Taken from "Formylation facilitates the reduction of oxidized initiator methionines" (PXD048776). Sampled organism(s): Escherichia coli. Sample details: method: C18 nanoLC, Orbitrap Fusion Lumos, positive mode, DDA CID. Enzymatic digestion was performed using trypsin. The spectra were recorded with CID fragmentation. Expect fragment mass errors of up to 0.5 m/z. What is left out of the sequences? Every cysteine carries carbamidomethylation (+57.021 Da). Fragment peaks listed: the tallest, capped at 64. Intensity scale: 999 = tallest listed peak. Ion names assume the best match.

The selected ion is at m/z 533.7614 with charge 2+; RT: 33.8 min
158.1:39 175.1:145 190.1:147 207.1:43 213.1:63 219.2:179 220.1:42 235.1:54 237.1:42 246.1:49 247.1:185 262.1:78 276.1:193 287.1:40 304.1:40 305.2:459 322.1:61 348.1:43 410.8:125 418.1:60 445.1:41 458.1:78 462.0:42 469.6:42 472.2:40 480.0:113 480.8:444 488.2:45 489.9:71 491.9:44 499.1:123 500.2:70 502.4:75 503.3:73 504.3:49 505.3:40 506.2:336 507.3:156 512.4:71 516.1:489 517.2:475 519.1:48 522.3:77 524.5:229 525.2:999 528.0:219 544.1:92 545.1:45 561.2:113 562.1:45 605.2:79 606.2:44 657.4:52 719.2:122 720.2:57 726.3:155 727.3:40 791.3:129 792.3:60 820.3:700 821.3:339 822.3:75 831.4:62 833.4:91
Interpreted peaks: 175.1 = y1 +R | 276.1 = y2 +T | 506.2 = y4 +DD | 605.2 = y5 +V | 719.2 = y6 +N | 820.3 = y7 +T | 410.8 = y7²⁺ | 247.1 = b2 +FV | 348.1 = b3 +T | 561.2 = b5 +NV | 791.3 = b7 +DD | 158.1 = y1-NH3 | 488.2 = y4-H2O | 445.1 = b4-NH3 | 544.1 = b5-NH3 | 219.2 = a2 | 524.5 = precursor-H2O²⁺ | 545.1 = b5-NH3+i | 562.1 = b5+i | 720.2 = y6+i | 792.3 = b7+i | 821.3 = y7+i
Rank 1: FVTNVDDTR
P(correct): 99%
Modifications: none
Formula: C45H71N13O17
Precursor error: -0.8 ppm
Cleavages seen: 6 of 8
Protein match: NADH-quinone oxidoreductase subunit G (nuoG, Q8XCX2)
Protein's organism: Escherichia coli